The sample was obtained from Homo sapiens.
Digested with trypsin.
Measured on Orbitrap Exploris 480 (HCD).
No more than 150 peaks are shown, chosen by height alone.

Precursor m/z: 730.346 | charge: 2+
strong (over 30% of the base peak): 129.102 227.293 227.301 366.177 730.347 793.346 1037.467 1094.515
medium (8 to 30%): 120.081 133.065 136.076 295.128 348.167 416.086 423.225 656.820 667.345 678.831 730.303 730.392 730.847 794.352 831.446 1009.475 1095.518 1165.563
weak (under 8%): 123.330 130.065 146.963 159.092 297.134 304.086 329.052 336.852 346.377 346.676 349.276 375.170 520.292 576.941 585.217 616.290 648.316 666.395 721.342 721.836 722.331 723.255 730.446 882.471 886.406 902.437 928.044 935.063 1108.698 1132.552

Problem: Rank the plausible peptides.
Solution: DLHPNTDPFKFE [high, 99%]

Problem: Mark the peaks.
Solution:
1037.467 b9
366.177 b3
730.347 p++
1094.515 y9
793.346 b7
667.345 y5
730.847 p++ iso1
1095.518 y9 iso1
1165.563 b10
120.081 imm F
423.225 y3
656.820 b11++
1009.475 a9
794.352 b7 iso1
348.167 b3-H2O
295.128 y2
721.342 p-H2O++
616.290 y10++
520.292 int. PFKF

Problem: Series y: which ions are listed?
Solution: y2, y3, y5, y9 and y10.

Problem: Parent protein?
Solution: Cadherin-13 (CDH13, P55290), residues 610 to 621.